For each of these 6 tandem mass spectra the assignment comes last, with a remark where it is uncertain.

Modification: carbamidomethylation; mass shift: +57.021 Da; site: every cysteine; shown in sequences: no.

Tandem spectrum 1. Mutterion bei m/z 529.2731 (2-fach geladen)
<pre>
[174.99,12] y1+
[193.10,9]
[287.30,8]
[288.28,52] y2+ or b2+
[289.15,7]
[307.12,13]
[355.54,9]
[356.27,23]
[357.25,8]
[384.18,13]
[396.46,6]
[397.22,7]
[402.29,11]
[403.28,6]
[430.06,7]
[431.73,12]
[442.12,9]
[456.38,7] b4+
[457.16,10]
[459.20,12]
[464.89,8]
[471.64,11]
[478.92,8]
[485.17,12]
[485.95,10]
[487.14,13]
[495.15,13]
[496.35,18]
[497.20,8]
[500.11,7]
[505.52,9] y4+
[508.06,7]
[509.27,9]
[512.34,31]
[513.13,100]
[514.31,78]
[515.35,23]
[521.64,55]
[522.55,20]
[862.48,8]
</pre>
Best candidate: MRPAPCGLR, 0.70 / something else, 0.30

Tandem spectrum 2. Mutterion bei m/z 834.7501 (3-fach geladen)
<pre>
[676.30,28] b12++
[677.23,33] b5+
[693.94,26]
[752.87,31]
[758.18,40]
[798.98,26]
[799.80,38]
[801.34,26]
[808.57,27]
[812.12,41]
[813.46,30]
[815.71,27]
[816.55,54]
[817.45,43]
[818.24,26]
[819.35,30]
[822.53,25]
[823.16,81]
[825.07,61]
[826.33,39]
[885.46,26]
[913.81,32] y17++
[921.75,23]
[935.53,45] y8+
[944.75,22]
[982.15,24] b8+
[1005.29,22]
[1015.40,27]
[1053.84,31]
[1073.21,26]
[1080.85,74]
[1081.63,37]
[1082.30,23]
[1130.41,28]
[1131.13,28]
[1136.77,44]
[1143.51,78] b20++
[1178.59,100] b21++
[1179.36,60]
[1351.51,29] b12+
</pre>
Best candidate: [+42.0106]-MDQFISAFLKGASENSFQQLAK, 0.90
Bond coverage: 6 of 21
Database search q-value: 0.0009
Species: Mus musculus

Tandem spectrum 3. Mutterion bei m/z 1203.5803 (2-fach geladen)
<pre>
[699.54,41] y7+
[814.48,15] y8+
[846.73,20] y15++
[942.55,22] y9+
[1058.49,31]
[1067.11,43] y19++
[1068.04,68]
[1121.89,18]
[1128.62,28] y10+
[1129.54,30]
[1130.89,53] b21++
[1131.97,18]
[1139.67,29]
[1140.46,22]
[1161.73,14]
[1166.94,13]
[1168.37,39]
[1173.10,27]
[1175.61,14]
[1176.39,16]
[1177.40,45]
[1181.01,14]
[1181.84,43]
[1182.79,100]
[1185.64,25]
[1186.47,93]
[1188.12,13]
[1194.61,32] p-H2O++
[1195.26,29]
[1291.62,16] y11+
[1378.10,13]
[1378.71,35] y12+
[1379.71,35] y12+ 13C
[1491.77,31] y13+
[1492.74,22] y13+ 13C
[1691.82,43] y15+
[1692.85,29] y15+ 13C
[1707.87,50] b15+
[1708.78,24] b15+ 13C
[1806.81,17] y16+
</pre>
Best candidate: SADLNVDSIISYWKDHGAASEK, 0.99
Bond coverage: 11 of 21
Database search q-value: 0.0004
Species: Mus musculus

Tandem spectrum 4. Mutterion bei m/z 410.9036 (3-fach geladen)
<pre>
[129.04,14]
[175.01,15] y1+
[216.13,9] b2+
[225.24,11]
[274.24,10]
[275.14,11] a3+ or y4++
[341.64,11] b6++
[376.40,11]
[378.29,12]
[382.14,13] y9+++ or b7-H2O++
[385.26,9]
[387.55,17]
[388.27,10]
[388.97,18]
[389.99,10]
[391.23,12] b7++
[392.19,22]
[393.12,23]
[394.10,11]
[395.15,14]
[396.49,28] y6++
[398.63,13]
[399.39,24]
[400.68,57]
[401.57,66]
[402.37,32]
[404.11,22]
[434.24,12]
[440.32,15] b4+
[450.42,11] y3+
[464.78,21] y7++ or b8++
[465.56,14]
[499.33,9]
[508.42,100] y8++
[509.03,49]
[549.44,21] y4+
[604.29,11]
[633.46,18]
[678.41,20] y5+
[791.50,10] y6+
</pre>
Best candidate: SKSHIEVFKR, 0.99
Bond coverage: 6 of 9
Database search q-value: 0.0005
Species: Mus musculus

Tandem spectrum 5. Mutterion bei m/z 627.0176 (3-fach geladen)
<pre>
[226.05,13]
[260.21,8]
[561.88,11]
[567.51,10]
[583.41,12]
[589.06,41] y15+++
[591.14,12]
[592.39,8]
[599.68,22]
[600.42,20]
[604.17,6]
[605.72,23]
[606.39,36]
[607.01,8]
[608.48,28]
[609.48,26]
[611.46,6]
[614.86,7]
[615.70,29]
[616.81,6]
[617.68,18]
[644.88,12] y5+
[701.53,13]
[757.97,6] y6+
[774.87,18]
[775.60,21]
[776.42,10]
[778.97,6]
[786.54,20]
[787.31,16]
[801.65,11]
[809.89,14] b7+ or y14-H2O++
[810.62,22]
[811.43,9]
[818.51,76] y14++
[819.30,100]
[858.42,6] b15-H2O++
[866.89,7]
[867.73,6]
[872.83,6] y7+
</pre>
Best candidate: DKSFLAM[+15.9949]VVDIVRELK, 0.99
Bond coverage: 5 of 15
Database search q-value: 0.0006
Species: Mus musculus

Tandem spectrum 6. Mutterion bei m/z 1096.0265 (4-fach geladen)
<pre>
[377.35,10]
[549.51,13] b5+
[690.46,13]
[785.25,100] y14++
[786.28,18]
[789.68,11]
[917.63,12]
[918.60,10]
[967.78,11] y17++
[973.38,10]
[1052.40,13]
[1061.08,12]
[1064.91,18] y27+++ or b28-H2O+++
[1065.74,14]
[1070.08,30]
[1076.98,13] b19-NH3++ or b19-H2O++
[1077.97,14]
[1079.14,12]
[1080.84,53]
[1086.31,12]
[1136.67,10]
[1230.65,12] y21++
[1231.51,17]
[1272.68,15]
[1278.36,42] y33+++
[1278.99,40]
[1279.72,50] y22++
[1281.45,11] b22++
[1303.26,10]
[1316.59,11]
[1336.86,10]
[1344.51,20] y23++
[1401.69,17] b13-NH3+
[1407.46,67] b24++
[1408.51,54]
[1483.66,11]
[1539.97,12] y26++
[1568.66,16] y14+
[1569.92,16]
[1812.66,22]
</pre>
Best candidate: SGYKIPELSQSLDYIQVM[+15.9949]TYDLHDPKDGYTGENSPLYK, 0.90
Bond coverage: 8 of 37
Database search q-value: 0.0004
Species: Mus musculus

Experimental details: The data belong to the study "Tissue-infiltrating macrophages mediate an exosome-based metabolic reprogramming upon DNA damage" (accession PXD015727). Material from Mus musculus was analysed. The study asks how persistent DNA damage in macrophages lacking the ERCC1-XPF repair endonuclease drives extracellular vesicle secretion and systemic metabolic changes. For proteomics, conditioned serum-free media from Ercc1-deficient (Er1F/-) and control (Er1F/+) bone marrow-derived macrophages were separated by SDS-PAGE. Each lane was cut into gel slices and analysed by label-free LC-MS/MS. Protein digestion was performed with trypsin. Acquisition instrument: LTQ Orbitrap. Fragment tolerance: 0.5 m/z.